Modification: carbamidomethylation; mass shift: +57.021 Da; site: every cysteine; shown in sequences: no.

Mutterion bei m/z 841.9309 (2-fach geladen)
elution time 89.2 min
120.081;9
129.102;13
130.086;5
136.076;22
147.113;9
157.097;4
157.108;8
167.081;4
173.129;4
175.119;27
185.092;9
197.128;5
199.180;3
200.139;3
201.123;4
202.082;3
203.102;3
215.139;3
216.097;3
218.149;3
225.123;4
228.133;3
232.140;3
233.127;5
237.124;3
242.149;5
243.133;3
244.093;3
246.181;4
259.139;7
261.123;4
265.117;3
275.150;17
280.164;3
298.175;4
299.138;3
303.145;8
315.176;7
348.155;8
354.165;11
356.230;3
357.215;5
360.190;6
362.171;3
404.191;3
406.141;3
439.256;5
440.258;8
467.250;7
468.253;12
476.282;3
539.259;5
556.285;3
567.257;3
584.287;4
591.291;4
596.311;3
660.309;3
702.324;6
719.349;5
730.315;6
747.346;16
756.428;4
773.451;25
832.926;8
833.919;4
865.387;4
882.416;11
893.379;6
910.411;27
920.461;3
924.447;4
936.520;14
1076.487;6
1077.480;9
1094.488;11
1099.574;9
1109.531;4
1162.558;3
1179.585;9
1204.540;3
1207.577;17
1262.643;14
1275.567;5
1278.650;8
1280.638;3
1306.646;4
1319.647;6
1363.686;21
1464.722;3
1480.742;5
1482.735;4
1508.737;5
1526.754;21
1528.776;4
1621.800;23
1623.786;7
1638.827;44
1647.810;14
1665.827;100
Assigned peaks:
mz,ion
175.119,y1 +R
476.282,y4 +VTT
773.451,y7 +PSI
936.520,y8 +Y
1099.574,y9 +Y
1262.643,y10 +Y
1363.686,y11 +T
1526.754,y12 +Y
584.287,b4
747.346,b5 +Y
910.411,b6 +Y
1094.488,b8 +PS
1207.577,b9 +I
1306.646,b10 +V
1508.737,b12 +TT
157.108,y1-H2O
259.139,y2-NH3
360.190,y3-NH3
756.428,y7-NH3
303.145,b2-NH3
404.191,b3-NH3
567.257,b4-NH3
730.315,b5-NH3
893.379,b6-NH3
1076.487,b8-H2O
556.285,a4
719.349,a5
882.416,a6
1179.585,a9
1278.650,a10
1480.742,a12
832.926,precursor-H2O++
280.164,internal PSI-H2O
298.175,internal PSI
348.155,internal YPS
136.076,Y immonium
Best match: RYTYYYPSIVTTR
Reliability: 99%
Mods: none
Molecular formula: C79H115N19O22
Monoisotopic mass: 1681.8464 Da
Error: +0.5 ppm
Share of listed intensity explained: 43%
Bonds covered: 10 of 12
Precursor neutral mass: 1681.847 Da
Order taken from the database: P7-S8

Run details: The biological source of the sample is Schistosoma mansoni. Experimental condition: material: male head; time: adult, 45 days after mouse infection; sex: male. For digestion, trypsin was used.